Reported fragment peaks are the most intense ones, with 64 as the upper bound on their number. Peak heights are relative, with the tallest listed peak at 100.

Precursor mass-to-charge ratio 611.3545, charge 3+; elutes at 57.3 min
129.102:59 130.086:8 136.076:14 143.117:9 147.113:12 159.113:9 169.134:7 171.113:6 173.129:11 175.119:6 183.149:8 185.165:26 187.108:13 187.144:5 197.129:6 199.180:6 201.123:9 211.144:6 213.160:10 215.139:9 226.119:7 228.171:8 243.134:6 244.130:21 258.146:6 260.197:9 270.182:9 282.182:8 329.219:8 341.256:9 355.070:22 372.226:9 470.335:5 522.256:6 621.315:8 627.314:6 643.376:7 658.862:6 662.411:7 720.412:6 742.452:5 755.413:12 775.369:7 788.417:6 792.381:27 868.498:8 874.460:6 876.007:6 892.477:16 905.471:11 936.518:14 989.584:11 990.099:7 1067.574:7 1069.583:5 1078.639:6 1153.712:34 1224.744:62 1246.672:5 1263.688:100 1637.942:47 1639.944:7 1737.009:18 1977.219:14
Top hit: IVSVGIPVMGHVGLTPQK
Assignment confidence: 0.90
Modifications: none
Mass error: +1.5 ppm
Explained intensity: 38%
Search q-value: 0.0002
From protein: 3-methyl-2-oxobutanoate hydroxymethyltransferase (CAALFM_C100510WA, Q5ABB3)
Position in protein: 154-171
Measured neutral mass: 1831.042 Da
Order not shown by the fragments: I1-V2, S3-I6, P7-V8, G10-H11, G13-T15, P16-Q17
Fragment matches:
y1-H2O 129.10
y1-NH3 130.09
y1 147.11
a2 185.17
b2 213.16
int SVG-H2O 226.12
int SVG 244.13
y2-NH3 258.15
int VGI 270.18
b3-H2O 282.18
y3 372.23
int PVMGHV 621.32
y6 643.38
y7 742.45
y9 936.52
y10 1067.57
y12-NH3 1246.67
y12 1263.69

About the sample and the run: Sample organism: Candida albicans. The study develops mass spectrometry and bioinformatics pipelines to detect low-level amino acid misincorporation across the Candida albicans proteome. It compares a wild-type strain with an engineered strain that misincorporates leucine at high levels at CUG codons. Each lysate was split into 8 gel fractions, and the fractions were reinjected using exclusion lists. Sample details: strain: T0; genotype: wild type; material: cells; medium: YPD; time: exponential phase (OD 1.0-1.5). Proteins were subjected to digestion with trypsin. The peptides were measured on Q Exactive.